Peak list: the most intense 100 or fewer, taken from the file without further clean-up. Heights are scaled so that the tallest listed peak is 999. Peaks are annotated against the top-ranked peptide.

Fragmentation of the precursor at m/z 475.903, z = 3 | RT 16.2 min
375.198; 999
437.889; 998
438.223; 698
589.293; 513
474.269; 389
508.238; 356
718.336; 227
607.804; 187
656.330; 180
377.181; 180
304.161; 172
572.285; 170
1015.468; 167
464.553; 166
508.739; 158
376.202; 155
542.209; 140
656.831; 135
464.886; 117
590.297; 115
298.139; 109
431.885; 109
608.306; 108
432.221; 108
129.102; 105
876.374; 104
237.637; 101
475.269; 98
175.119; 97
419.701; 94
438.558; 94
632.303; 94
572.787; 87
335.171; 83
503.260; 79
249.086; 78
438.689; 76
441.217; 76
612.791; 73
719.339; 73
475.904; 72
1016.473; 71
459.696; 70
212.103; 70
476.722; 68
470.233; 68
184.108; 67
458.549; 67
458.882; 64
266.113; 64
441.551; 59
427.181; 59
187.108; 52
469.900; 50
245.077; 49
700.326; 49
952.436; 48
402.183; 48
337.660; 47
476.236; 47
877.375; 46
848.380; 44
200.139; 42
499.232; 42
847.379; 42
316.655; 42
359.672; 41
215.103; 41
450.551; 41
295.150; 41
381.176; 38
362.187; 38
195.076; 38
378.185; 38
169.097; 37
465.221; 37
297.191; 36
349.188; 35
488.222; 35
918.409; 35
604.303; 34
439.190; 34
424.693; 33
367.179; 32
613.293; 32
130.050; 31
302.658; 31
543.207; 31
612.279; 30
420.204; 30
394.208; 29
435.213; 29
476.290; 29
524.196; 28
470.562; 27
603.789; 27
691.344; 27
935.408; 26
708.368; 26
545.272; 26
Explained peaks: 175.119 is y1; 304.161 is y2; 375.198 is y3; 474.269 is y4; 237.637 is y4²⁺; 589.293 is y5; 295.150 is y5²⁺; 718.336 is y6; 359.672 is y6²⁺; 847.379 is y7; 918.409 is y8; 1015.468 is y9; 508.238 is y9²⁺; 572.285 is y10²⁺; 607.804 is y11²⁺; 656.330 is y12²⁺; 437.889 is y12³⁺; 212.103 is b2; 708.368 is b7; 952.436 is b9; 700.326 is y6-H2O; 499.232 is y9-H2O²⁺; 195.076 is b2-NH3; 266.113 is b3-NH3; 394.208 is b4-NH3; 691.344 is b7-NH3; 935.408 is b9-NH3; 184.108 is a2; 469.900 is parent-H2O³⁺; 470.233 is parent-NH3³⁺; 475.904 is parent³⁺; 169.097 is int(PA); 187.108 is int(DV-CO); 200.139 is int(AK); 215.103 is int(DV); 245.077 is int(ED); 297.191 is int(PAK); 298.139 is int(PAE); 427.181 is int(PAEE); 542.209 is int(PAEED); 376.202 is y3 M+1; 438.223 is y12³⁺ M+1; 438.558 is y12³⁺ M+2; 475.269 is y4 M+1; 476.236 is parent³⁺ M+1; 508.739 is y9²⁺ M+1; 572.787 is y10²⁺ M+1; 590.297 is y5 M+1; 608.306 is y11²⁺ M+1; 656.831 is y12²⁺ M+1; 719.339 is y6 M+1; 848.380 is y7 M+1; 1016.473 is y9 M+1
Assignment: NPAKPAEEDVAER
Assignment confidence: 0.99
Lower-ranked matches: none
PTMs: none | Share of listed intensity explained: 74% | Bond coverage: 12 of 12 | Precursor neutral mass: 1424.687 Da | Residues whose order the peaks leave open: none

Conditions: Which fragmentation method? HCD. These are synthetic peptides, not a digest.